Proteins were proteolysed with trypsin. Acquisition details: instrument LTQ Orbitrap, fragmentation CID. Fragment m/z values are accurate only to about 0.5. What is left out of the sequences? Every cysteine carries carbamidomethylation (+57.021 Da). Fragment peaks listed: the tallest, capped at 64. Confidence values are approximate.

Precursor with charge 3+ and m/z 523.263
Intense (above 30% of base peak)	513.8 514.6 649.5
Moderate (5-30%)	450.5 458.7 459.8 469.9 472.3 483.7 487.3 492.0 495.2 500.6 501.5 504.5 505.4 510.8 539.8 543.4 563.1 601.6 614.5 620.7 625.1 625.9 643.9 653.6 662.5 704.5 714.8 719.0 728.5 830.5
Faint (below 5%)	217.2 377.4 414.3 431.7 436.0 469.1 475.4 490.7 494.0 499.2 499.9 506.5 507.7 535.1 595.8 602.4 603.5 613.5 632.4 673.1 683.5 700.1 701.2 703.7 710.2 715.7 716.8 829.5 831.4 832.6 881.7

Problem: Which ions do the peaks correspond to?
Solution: 472.3 y4, 543.4 y5, 614.5 y6, 662.5 y12++, 719.0 y13++, 653.6 y12-H2O++, 539.8 b10-H2O++, 217.2 a2

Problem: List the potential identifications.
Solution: MLDKTYDSAAVEPK (firm, 98%)

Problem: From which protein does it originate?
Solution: Valine--tRNA ligase (valS, A0A8I2GQ07, Rhizobium leguminosarum), residues 1 to 14.

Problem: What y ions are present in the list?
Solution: y4, y5, y6, y12 and y13.